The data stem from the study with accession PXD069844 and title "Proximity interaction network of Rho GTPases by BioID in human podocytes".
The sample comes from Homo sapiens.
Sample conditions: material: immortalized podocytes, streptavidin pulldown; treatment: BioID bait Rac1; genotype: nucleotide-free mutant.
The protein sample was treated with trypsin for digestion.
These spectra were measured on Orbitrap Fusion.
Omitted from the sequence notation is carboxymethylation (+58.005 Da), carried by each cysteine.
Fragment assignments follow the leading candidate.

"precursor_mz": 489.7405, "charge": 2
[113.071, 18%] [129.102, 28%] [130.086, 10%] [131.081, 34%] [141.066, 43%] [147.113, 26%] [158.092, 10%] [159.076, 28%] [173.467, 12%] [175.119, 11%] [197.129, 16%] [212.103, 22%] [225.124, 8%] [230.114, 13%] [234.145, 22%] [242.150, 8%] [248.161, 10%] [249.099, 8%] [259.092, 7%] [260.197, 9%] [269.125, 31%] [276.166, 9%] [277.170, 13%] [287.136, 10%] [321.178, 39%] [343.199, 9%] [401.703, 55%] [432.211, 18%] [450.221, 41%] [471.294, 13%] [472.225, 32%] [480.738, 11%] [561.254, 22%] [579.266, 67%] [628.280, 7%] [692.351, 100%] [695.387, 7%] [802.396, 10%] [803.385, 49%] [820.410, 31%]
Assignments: y1 +K at 147.113 | y2 +S at 234.145 | y3 +S at 321.178 | y4 +E at 450.221 | y5 +E at 579.266 | y6 +L at 692.351 | y7 +Q at 820.410 | b2 +GT at 159.076 | b3 +Q at 287.136 | y1-H2O at 129.102 | y1-NH3 at 130.086 | y4-H2O at 432.211 | y5-H2O at 561.254 | y7-H2O at 802.396 | y7-NH3 at 803.385 | y7-H2O++ at 401.703 | b2-H2O at 141.066 | b3-H2O at 269.125 | a2 at 131.081 | prec-H2O++ at 480.738 | internal TQ-H2O at 212.103 | internal TQ at 230.114 | internal QL at 242.150 | internal EE at 259.092 | internal TQL at 343.199
Call: GTQLEESSK [99%]
Elemental formula: C39H67N11O18; Monoisotopic mass: 977.4666 Da; Intensity explained: 80%; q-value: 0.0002; From protein: Ras-associated and pleckstrin homology domains-containing protein 1 (RAPH1, Q70E73); Taxon: Homo sapiens; Precursor neutral mass: 977.466 Da